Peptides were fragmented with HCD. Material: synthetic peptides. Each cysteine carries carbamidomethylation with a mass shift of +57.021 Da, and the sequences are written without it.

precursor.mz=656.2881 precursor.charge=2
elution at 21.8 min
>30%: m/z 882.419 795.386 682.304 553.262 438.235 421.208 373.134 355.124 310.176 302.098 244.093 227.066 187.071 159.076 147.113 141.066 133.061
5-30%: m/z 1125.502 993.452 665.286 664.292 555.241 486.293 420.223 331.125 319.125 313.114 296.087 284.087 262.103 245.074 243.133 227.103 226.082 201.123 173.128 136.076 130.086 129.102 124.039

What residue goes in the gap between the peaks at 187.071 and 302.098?
Here the gap is 115.027, a match for aspartate (D) with its residue mass of 115.027.

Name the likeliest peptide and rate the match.
GEDQSIEDQYK (99%)

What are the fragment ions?
187.071	b2
682.304	y5
159.076	a2
244.093	int(DQ)
882.419	y7
553.262	y4
310.176	y2
421.208	y3-NH3
795.386	y6
227.066	int(ED-H2O)
373.134	int(EDQ)
302.098	b3
147.113	y1
355.124	int(EDQ-H2O)
438.235	y3
420.223	y3-H2O
129.102	y1-H2O
664.292	y5-H2O
313.114	int(DQS-H2O)
993.452	y8-NH3
130.086	y1-NH3
136.076	Imm-Y
201.123	int(SI)
173.128	int(SI-CO)
284.087	b3-H2O
331.125	int(DQS)
243.133	int(IE)
245.074	int(ED)
1125.502	y9